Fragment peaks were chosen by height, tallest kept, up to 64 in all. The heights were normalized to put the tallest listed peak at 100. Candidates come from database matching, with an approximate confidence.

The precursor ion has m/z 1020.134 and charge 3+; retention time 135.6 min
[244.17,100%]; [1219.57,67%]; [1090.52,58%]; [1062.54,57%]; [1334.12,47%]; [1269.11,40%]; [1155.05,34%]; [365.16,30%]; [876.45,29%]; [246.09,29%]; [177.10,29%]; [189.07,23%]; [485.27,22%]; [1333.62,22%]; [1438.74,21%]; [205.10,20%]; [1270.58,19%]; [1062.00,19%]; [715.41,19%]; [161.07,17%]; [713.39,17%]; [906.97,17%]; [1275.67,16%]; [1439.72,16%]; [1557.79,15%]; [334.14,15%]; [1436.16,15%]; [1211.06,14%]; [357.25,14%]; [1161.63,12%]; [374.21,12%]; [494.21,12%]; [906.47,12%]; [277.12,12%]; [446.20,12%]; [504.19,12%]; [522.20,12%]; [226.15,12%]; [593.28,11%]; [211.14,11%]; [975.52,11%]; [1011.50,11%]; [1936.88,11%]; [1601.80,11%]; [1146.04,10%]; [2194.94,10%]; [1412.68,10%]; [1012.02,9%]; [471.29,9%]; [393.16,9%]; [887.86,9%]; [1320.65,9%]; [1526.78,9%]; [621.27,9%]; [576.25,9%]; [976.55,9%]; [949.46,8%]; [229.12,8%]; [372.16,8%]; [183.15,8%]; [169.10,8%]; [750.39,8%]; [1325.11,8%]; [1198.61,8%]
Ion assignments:
m/z 244.17: y2 +PK
m/z 357.25: y3 +I
m/z 471.29: y4 +N
m/z 715.41: y6 +ML
m/z 1062.00: y17++
m/z 1090.52: y18++ +G
m/z 1155.05: y19++ +E
m/z 1219.57: y20++ +E
m/z 1269.11: y21++ +V
m/z 1333.62: y22++ +E
m/z 189.07: b2 +GM
m/z 246.09: b3 +G
m/z 393.16: b4 +F
m/z 522.20: b5 +E
m/z 621.27: b6 +V
m/z 226.15: y2-H2O
m/z 1146.04: y19-H2O++
m/z 1211.06: y20-NH3++
m/z 1325.11: y22-NH3++
m/z 504.19: b5-H2O
m/z 161.07: a2
m/z 365.16: a4
m/z 494.21: a5
m/z 593.28: a6
m/z 177.10: internal-GF-CO
m/z 183.15: internal-IP-CO
m/z 205.10: internal-GF
m/z 211.14: internal-IP
m/z 229.12: internal-EV
m/z 277.12: internal-FE
m/z 334.14: internal-GFE
m/z 1334.12: y22++ iso1
Proposed sequence: GMGFEVEEGPEVEREEYNFDMLNIPK, probability 0.90
Chemical formula: C134H200N32O46S2
Monoisotopic mass: 3057.3736 Da
Bonds covered: 12 of 25
Measured neutral mass: 3057.380 Da
Residues whose order the peaks leave open: G1-M2, P10-D20, M21-L22, P25-K26

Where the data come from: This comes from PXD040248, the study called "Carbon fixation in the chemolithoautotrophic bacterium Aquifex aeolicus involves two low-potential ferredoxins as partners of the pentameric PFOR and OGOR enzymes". Species sampled: Aquifex aeolicus. Recorded for this sample: strain: VF5; material: cells; medium: SME mineral medium with thiosulfate under H2/CO2; time: late exponential phase; extract: total protein extract (5% SDS), S-Trap digestion. For digestion, trypsin was used. Data were collected with HCD fragmentation on Q Exactive.